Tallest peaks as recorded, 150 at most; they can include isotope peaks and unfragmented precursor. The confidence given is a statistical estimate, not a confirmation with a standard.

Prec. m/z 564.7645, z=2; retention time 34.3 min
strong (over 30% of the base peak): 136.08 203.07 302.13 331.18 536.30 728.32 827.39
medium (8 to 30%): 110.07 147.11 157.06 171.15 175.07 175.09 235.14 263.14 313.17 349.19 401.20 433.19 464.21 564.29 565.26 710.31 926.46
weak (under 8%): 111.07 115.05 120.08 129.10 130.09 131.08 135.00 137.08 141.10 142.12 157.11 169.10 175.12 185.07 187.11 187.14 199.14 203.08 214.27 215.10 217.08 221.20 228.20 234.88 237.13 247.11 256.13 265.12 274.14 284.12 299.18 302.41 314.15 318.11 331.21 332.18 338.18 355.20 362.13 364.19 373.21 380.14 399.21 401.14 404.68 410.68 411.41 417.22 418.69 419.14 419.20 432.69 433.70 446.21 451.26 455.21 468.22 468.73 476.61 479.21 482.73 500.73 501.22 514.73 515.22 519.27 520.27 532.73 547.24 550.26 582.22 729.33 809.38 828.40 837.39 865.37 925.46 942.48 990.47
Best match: SDVVYTDW[+15.9949]K, good, 90%
Chemical formula: C51H73N11O18
Monoisotopic mass: 1127.5135 Da
Error: +0.8 ppm
Matched intensity: 60%
Bond coverage: 6 of 8
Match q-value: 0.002
Neutral mass: 1127.514 Da
Stretches of unproven order: S1-D2, Y5-T6
Interpreted peaks:
y1 147.11
y2 349.19
y3 464.21
y5 728.32
y6 827.39
y7 926.46
b2 203.07
b3 302.13
b4 401.20
y1-18 129.10
y1-17 130.09
y2-18 331.18
y3-18 446.21
y4-18 547.24
y5-18 710.31
y6-18 809.38
b3-18 284.12
a2 175.07
a3 274.14
a4 373.21
int. VV-28 171.15
int. DV-28 187.11
int. VV 199.14
int. DV 215.10
int. TD 217.08
int. VY-28 235.14
int. YT-28 237.13
int. YT-18 247.11
int. VY 263.14
int. YT 265.12
int. DW[+15.9949] 318.11
int. YTD-18 362.13
int. VYT 364.19
int. YTD 380.14
int. VYTD 479.21
int. YTDW[+15.9949] 582.22
imm(Y) 136.08
imm(Y) iso1 137.08
y2-18 iso1 332.18
y5 iso1 729.33
y6 iso1 828.40

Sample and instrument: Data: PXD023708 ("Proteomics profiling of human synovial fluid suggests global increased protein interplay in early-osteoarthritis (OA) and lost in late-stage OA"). The biological material was derived from Homo sapiens. Sample details: material: synovial fluid; clinical group: knee osteoarthritis. The digesting enzyme was trypsin. Instrument used: Q Exactive HF-X. Fragmentation used: HCD.